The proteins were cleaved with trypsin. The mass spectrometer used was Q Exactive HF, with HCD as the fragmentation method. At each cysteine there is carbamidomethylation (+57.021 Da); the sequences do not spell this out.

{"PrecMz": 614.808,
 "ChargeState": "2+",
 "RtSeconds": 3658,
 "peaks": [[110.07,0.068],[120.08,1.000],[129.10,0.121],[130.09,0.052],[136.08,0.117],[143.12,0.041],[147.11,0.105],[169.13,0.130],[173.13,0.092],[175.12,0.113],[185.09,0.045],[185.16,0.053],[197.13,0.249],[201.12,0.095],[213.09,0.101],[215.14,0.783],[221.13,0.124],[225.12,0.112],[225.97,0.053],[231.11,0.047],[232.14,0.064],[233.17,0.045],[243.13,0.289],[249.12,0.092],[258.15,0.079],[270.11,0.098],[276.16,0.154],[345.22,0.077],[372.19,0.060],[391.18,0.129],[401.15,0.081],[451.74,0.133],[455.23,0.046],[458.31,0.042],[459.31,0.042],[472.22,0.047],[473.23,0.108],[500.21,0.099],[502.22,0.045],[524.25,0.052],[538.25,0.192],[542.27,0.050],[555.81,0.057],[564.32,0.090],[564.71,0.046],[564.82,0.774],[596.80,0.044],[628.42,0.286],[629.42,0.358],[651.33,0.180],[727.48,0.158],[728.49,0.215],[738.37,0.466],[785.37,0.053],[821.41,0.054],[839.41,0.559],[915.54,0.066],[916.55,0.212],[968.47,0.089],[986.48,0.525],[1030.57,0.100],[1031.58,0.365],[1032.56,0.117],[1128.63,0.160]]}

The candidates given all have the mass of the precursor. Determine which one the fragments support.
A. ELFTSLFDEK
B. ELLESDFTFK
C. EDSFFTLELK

ELFTSLFDEK, option A. Per candidate, the matched b and y ions number 9 for A, 3 for B and 1 for C.

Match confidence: 0.99
Fragment ions:
147.11: y(1)
276.16: y(2)
391.18: y(3)
538.25: y(4)
651.33: y(5)
738.37: y(6)
839.41: y(7)
986.48: y(8)
243.13: b(2)
129.10: y(1)-H2O
130.09: y(1)-NH3
258.15: y(2)-H2O
821.41: y(7)-H2O
968.47: y(8)-H2O
225.12: b(2)-H2O
372.19: b(3)-H2O
215.14: a(2)
173.13: int. SL-CO
201.12: int. SL
221.13: int. FT-CO
231.11: int. FT-H2O
249.12: int. FT
120.08: imm(F)
Probable co-eluting peptide: VPDGMVGLIIGR, charge 2, m/z 613.85; its peaks: y(1) 175.12, b(2) 197.13, y(2) 232.14, y(3) 345.22, y(4) 458.31, y(7) 727.48, y(9) 915.54, y(10) 1030.57